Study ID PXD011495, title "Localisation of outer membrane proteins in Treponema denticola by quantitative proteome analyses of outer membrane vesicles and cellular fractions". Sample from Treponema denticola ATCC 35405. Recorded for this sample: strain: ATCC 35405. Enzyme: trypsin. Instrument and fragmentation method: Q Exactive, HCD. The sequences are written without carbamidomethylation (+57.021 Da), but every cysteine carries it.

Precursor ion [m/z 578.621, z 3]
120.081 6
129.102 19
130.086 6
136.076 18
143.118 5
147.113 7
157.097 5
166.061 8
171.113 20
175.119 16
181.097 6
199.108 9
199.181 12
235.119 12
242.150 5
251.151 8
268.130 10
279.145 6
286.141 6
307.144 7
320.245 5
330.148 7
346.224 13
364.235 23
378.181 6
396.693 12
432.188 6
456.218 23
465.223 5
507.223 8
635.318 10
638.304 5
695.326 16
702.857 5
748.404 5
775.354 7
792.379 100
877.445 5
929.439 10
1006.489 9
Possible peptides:
1) MPTPSTIEEIKEACK - 0.99
Chemical formula: C73H124N18O26S2; Calculated mass: 1732.8376 Da; Cleavages seen: 9 of 14; From protein: pyridoxal kinase (thiD, Q73PV3); Organism: Treponema denticola
Matched peaks:
120.081 6 ?
129.102 19 y1-H2O
130.086 6 y1-NH3
136.076 18 ?
143.118 5 ?
147.113 7 y1
157.097 5 ?
166.061 8 ?
171.113 20 ?
175.119 16 ?
181.097 6 ?
199.108 9 ?
199.181 12 ?
235.119 12 ?
242.150 5 ?
251.151 8 ?
268.130 10 ?
279.145 6 ?
286.141 6 ?
307.144 7 y2
320.245 5 ?
330.148 7 b3
346.224 13 ?
364.235 23 ?
378.181 6 y3
396.693 12 ?
432.188 6 ?
456.218 23 ?
465.223 5 ?
507.223 8 y4
635.318 10 y5
638.304 5 ?
695.326 16 ?
702.857 5 y12^2+
748.404 5 y6
775.354 7 ?
792.379 100 ?
877.445 5 y7
929.439 10 ?
1006.489 9 y8